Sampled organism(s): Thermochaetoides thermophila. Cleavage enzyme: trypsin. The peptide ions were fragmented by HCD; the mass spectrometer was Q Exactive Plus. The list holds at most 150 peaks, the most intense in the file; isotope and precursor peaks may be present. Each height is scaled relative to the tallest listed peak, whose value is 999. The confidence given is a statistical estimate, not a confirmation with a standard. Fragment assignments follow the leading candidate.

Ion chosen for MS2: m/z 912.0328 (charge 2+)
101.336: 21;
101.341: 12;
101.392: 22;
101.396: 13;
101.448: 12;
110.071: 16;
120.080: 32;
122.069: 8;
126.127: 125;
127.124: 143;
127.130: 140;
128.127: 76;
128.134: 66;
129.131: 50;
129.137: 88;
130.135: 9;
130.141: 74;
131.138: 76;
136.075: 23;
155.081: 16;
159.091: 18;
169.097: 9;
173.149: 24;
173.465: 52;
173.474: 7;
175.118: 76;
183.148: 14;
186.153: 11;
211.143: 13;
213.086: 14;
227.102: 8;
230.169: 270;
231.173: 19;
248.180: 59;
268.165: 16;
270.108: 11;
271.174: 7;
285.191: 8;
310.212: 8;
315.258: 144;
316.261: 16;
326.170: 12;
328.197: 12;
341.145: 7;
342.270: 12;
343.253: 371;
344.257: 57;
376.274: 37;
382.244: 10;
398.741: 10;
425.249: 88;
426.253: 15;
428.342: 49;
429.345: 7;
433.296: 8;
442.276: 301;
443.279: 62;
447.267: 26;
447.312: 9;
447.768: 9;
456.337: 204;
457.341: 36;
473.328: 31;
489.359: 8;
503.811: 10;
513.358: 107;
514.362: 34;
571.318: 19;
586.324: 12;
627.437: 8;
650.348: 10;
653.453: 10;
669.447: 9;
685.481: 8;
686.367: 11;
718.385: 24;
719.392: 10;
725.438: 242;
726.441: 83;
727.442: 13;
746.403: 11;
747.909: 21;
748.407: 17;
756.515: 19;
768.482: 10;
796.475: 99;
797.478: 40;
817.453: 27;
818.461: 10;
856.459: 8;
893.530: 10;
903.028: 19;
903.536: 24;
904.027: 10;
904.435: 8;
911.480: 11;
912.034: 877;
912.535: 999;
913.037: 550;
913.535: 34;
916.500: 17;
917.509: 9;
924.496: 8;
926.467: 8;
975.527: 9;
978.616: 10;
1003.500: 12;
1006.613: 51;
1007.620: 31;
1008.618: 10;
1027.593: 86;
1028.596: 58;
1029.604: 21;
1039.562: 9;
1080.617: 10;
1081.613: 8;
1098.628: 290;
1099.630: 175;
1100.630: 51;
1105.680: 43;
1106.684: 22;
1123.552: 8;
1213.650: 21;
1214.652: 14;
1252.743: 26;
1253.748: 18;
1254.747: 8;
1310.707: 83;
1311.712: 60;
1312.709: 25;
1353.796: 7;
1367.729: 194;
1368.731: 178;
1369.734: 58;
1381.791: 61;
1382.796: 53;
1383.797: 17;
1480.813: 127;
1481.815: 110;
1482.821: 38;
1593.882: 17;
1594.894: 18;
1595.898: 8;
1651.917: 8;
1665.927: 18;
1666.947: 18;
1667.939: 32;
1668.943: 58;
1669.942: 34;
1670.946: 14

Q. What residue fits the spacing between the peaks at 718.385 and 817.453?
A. gap=99.068; residue=valine (V); residue mass=99.068

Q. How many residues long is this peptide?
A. 15 residues long.

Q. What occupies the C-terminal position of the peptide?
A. Arginine, written R.

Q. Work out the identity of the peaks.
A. y1 +R (175.118) | y4 +PGL (442.276) | y5 +E (571.318) | y6 +F (718.385) | y7 +V (817.453) | y9 +PI (1027.593) | y10 +A (1098.628) | y11 +D (1213.650) | y12 +P (1310.707) | y13 +G (1367.729) | y14 +I (1480.813) | b1 +[+229.1629]-L (343.253) | b2 +I (456.337) | b3 +G (513.358) | b5 +PD (725.438) | b6 +A (796.475) | b7 +P (893.530) | b8 +I (1006.613) | b9 +V (1105.680) | b10 +F (1252.743) | b11 +E (1381.791) | y2-17 (271.174) | y3-17 (328.197) | y4-17 (425.249) | y10-18 (1080.617) | a1 (315.258) | a2 (428.342) | a6 (768.482) | a8 (978.616) | a11 (1353.796) | precursor-18(2+) (903.028) | precursor(2+) (912.034) | int(GP) (155.081) | int(AP) (169.097) | int(PI-28) (183.148) | int(PI) (211.143) | int(PD) (213.086) | int(EP) (227.102) | int(IGP) (268.165) | int(GPD) (270.108) | int(PIV) (310.212) | int(GPDA) (341.145) | int(PIVFE) (586.324) | F immonium (120.080) | tag ion (230.169) | reporter ion (126.127) | reporter ion (127.124) | reporter ion (127.130) | reporter ion (128.127) | reporter ion (128.134) | reporter ion (129.131) | reporter ion (129.137) | reporter ion (130.135) | reporter ion (130.141) | reporter ion (131.138) | tag ion iso1 (231.173) | a1 iso1 (316.261) | b1 iso1 (344.257) | y4-17 iso1 (426.253) | a2 iso1 (429.345) | y4 iso1 (443.279) | b2 iso1 (457.341) | b3 iso1 (514.362) | y6 iso1 (719.392) | b5 iso1 (726.441) | b5 iso2 (727.442) | b6 iso1 (797.478) | y7 iso1 (818.461) | precursor-18(2+) iso1 (903.536) | precursor(2+) iso1 (912.535) | precursor(2+) iso2 (913.037) | precursor(2+) iso3 (913.535) | b8 iso1 (1007.620) | b8 iso2 (1008.618) | y9 iso1 (1028.596) | y9 iso2 (1029.604) | y10-18 iso1 (1081.613) | y10 iso1 (1099.630) | y10 iso2 (1100.630) | b9 iso1 (1106.684) | y11 iso1 (1214.652) | b10 iso1 (1253.748) | b10 iso2 (1254.747) | y12 iso1 (1311.712) | y12 iso2 (1312.709) | y13 iso1 (1368.731) | y13 iso2 (1369.734) | b11 iso1 (1382.796) | b11 iso2 (1383.797) | y14 iso1 (1481.815) | y14 iso2 (1482.821)

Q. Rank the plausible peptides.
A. [+229.1629]-LIGPDAPIVFEPGLR, probability 99%

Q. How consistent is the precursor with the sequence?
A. The m/z should be 912.0351 in theory, so the error is -2.5 ppm.

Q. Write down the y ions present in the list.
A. y1, y4, y5, y6, y7, y9, y10, y11, y12, y13 and y14.

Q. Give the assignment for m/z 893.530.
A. It is b7 at m/z 893.530: the first 7 residues (LIGPDAP), charge 1+.